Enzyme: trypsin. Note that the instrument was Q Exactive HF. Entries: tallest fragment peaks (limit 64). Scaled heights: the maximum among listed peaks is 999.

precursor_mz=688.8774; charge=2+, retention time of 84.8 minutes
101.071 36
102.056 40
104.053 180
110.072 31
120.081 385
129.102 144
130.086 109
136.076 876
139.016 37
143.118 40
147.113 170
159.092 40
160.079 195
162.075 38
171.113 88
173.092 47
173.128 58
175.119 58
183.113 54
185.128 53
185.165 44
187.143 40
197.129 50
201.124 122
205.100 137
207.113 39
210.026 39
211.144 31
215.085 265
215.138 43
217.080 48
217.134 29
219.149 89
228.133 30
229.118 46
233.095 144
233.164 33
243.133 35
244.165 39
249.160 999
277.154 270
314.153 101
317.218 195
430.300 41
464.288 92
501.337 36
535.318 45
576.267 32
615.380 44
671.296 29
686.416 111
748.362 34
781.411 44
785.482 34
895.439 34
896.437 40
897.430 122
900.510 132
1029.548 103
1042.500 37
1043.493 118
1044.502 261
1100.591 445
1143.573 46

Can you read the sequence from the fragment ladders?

The precursor, m/z 688.8774 with charge state 2+, has neutral mass 1375.740 Da.

We read the y series from the C-terminus, starting from water plus a proton (19.018):
y1 147.113: +128.095 = K
y3 317.218: +170.105 = a gap that could be A + V, or G + L/I
y4 430.300: +113.082 = L/I
y5 501.337: +71.037 = A
y6 615.380: +114.043 = N
y7 686.416: +71.036 = A
y8 785.482: +99.066 = V
y9 900.510: +115.028 = D
y10 1029.548: +129.038 = E
y11 1100.591: +71.043 = A
Final y -> MH+: 276.16 = a gap that could be L/I + Y

Result: <gap 276.16>AEDVANAL<gap 170.105>K, incomplete where a mass is shown. Leu and Ile weigh the same, so both are written L.

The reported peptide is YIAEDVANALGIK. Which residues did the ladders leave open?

- YI: calculated 276.147, observed 276.16
- GI: calculated 170.106, observed 170.105
The peptide's calculated mass is 1375.735 Da.

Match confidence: 99%
Peaks accounted for: 249.160 [a2], 136.076 [immonium Y], 1100.591 [y11], 277.154 [b2], 317.218 [y3], 147.113 [y1], 129.102 [y1-18], 900.510 [y9], 1043.493 [b10-17], 686.416 [y7], 130.086 [y1-17], 1029.548 [y10], 171.113 [int(VA)], 185.128 [int(IA)], 615.380 [y6], 430.300 [y4], 102.056 [immonium E], 143.118 [int(VA-28)], 501.337 [y5], 785.482 [y8]